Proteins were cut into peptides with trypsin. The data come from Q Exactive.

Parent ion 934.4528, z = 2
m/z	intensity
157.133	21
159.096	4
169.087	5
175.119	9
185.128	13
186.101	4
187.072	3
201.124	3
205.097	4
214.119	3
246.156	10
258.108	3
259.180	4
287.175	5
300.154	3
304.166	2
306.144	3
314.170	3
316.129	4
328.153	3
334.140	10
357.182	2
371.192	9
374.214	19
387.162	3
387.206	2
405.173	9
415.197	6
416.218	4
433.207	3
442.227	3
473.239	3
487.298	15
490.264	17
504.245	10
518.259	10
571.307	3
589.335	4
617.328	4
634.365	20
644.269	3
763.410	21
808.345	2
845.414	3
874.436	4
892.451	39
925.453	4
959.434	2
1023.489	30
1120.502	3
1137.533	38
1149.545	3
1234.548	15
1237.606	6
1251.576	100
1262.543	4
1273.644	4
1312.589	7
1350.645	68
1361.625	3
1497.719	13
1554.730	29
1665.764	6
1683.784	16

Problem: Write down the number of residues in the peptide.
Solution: Peptide length = 16 residues.

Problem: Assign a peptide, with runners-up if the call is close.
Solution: AIEGFVNNMEEFLQAR
Estimated probability: 99%

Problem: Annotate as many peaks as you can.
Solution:
* 157.133 = a2
* 175.119 = y1
* 185.128 = b2
* 187.072 = internal-EG
* 205.097 = internal-GF
* 214.119 = internal-VN
* 246.156 = y2
* 300.154 = internal-IEG
* 304.166 = internal-GFV
* 314.170 = b3
* 316.129 = internal-EGF-H2O
* 334.140 = internal-EGF
* 371.192 = b4
* 374.214 = y3
* 433.207 = internal-EGFV
* 487.298 = y4
* 490.264 = a5
* 518.259 = b5
* 589.335 = a6
* 617.328 = b6
* 634.365 = y5
* 763.410 = y6
* 845.414 = b8
* 874.436 = y7-H2O
* 892.451 = y7
* 925.453 = p-H2O++
* 959.434 = b9-NH3
* 1023.489 = y8
* 1120.502 = y9-NH3
* 1137.533 = y9
* 1234.548 = b11
* 1251.576 = y10
* 1350.645 = y11
* 1497.719 = y12
* 1554.730 = y13
* 1665.764 = y14-H2O
* 1683.784 = y14

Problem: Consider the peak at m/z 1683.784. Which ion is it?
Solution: m/z 1683.784 represents y14, namely the last 14 residues (EGFVNNMEEFLQAR), charge 1+.